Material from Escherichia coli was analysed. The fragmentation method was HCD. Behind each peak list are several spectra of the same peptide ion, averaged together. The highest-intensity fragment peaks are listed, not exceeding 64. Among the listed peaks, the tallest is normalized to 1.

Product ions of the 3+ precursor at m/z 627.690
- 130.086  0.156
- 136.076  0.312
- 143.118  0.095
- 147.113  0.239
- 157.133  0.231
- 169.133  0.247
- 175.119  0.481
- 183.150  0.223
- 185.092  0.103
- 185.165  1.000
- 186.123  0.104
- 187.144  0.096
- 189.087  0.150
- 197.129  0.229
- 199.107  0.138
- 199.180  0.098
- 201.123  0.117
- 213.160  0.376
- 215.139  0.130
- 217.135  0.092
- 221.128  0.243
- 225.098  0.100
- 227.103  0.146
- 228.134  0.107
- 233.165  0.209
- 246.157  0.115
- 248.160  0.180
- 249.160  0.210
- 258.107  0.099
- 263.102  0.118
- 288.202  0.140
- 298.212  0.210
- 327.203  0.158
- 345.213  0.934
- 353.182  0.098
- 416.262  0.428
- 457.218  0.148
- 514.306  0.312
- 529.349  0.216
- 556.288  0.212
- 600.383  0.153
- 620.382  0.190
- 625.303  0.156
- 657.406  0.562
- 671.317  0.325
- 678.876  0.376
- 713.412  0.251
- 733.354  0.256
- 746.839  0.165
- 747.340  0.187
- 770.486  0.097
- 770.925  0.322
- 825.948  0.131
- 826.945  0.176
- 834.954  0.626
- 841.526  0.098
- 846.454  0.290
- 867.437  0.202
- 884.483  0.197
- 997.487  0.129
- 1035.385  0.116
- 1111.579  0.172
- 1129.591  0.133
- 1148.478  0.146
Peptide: IVQDADRLEALGAIGLAR
Estimated confidence: high
Calculated mass: 1880.0480 Da
Cleavages seen: 13 of 17
Source protein: Uncharacterized protein YedJ (yedJ, P46144)
Location: 122-139
Organism: Escherichia coli
Assigned peaks:
- 130.086  0.156 = ?
- 136.076  0.312 = ?
- 143.118  0.095 = ?
- 147.113  0.239 = ?
- 157.133  0.231 = ?
- 169.133  0.247 = ?
- 175.119  0.481 = y1
- 183.150  0.223 = ?
- 185.092  0.103 = ?
- 185.165  1.000 = a2
- 186.123  0.104 = ?
- 187.144  0.096 = ?
- 189.087  0.150 = ?
- 197.129  0.229 = ?
- 199.107  0.138 = ?
- 199.180  0.098 = ?
- 201.123  0.117 = ?
- 213.160  0.376 = b2
- 215.139  0.130 = ?
- 217.135  0.092 = ?
- 221.128  0.243 = ?
- 225.098  0.100 = ?
- 227.103  0.146 = ?
- 228.134  0.107 = VQ internal
- 233.165  0.209 = ?
- 246.157  0.115 = y2
- 248.160  0.180 = ?
- 249.160  0.210 = ?
- 258.107  0.099 = ?
- 263.102  0.118 = ?
- 288.202  0.140 = ?
- 298.212  0.210 = ?
- 327.203  0.158 = ?
- 345.213  0.934 = ?
- 353.182  0.098 = ?
- 416.262  0.428 = y4
- 457.218  0.148 = ?
- 514.306  0.312 = ?
- 529.349  0.216 = y5
- 556.288  0.212 = b10++
- 600.383  0.153 = y6
- 620.382  0.190 = y12++
- 625.303  0.156 = ?
- 657.406  0.562 = y7
- 671.317  0.325 = ?
- 678.876  0.376 = ?
- 713.412  0.251 = y14++
- 733.354  0.256 = ?
- 746.839  0.165 = ?
- 747.340  0.187 = ?
- 770.486  0.097 = y8
- 770.925  0.322 = y15++
- 825.948  0.131 = y16-H2O++
- 826.945  0.176 = ?
- 834.954  0.626 = y16++
- 841.526  0.098 = y9
- 846.454  0.290 = ?
- 867.437  0.202 = ?
- 884.483  0.197 = y17++
- 997.487  0.129 = ?
- 1035.385  0.116 = ?
- 1111.579  0.172 = b10
- 1129.591  0.133 = ?
- 1148.478  0.146 = ?